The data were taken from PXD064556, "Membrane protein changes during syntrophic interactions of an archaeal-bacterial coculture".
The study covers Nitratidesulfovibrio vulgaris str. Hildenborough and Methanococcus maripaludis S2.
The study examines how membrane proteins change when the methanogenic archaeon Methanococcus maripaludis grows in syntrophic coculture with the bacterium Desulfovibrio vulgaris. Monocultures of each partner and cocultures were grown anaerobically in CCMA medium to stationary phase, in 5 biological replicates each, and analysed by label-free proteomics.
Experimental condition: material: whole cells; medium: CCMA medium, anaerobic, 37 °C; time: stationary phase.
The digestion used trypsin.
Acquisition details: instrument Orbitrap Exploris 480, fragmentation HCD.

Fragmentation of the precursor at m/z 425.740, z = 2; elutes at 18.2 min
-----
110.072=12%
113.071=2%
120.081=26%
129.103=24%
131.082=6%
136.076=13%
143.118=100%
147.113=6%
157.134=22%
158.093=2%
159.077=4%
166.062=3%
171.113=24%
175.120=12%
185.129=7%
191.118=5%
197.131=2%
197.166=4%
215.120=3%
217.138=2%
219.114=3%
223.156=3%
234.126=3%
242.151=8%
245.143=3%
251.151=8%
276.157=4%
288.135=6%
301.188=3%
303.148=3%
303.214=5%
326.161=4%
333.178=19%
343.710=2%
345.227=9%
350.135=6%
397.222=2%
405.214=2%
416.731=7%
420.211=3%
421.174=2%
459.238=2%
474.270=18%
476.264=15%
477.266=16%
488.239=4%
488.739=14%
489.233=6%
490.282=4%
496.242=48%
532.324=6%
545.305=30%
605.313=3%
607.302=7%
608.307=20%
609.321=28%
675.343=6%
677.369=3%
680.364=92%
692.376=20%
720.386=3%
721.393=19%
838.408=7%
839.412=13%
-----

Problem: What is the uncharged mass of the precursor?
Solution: The expression (m/z − 1.00728) × 2 evaluates to 849.465 Da.

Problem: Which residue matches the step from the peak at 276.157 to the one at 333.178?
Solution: Taking the difference yields 57.021, in agreement with glycine (G), residue mass 57.021.

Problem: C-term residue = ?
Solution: Lysine, K.

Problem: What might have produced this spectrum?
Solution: GIAIYGEK
Posterior probability: 99%

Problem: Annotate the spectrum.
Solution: 147.113 = y1 | 276.157 = y2 | 333.178 = y3 | 496.242 = y4 | 609.321 = y5 | 680.364 = y6 | 171.113 = b2 | 242.151 = b3 | 129.103 = y1-H2O | 143.118 = a2 | 416.731 = precursor-H2O++ | 157.134 = int(IA-CO) | 185.129 = int(IA) | 350.135 = int(YGE) | 405.214 = int(AIYG) | 136.076 = imm(Y)